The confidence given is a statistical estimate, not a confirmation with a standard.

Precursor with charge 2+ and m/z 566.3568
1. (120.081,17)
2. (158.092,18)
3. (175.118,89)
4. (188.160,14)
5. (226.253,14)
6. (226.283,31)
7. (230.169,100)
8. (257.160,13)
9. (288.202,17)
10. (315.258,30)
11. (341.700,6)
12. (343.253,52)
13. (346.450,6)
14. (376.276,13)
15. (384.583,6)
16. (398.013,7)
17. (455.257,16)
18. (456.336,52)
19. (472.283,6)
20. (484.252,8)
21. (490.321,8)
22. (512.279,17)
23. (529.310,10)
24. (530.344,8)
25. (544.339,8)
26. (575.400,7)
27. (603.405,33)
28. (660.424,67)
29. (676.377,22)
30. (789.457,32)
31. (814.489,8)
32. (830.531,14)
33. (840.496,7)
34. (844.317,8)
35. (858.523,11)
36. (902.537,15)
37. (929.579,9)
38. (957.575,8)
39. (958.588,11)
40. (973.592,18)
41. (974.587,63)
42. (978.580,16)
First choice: [TMT6plex]-LLFGPTVR (99%)
Molecular formula: C51[13C]4H91N12[15N]O12; Precursor mass error: -2.1 ppm; Explained intensity: 65%; Protein: Small ribosomal subunit protein uS2m (MRPS2, Q9Y399); Position in protein: 181-188; Species: Homo sapiens; Residues the ladder does not order: P5-T6
Peaks accounted for:
  175.118 y1 +R
  472.283 y4 +PTV
  529.310 y5 +G
  676.377 y6 +F
  789.457 y7 +L
  343.253 b1 +[TMT6plex]-L
  456.336 b2 +L
  603.405 b3 +F
  660.424 b4 +G
  858.523 b6 +PT
  158.092 y1-NH3
  257.160 y2-NH3
  455.257 y4-NH3
  512.279 y5-NH3
  315.258 a1
  830.531 a6
  120.081 immonium F
  230.169 whole tag

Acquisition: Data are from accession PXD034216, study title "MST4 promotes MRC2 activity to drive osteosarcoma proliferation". Species: Homo sapiens. Cell pellets lysed in SDT buffer, FASP trypsin digestion, TMT 6-plex labelling, high-pH reverse-phase fractionation, nanoLC C18 separation, Orbitrap data-dependent top10 HCD acquisition in positive mode. Recorded for this sample: strain: SaOS-2; material: osteosarcoma cells; tmt mix: MST4 overexpression and empty vector control, three replicates each. enzyme=trypsin. Tandem mass spectra were obtained on Orbitrap Fusion by means of HCD fragmentation.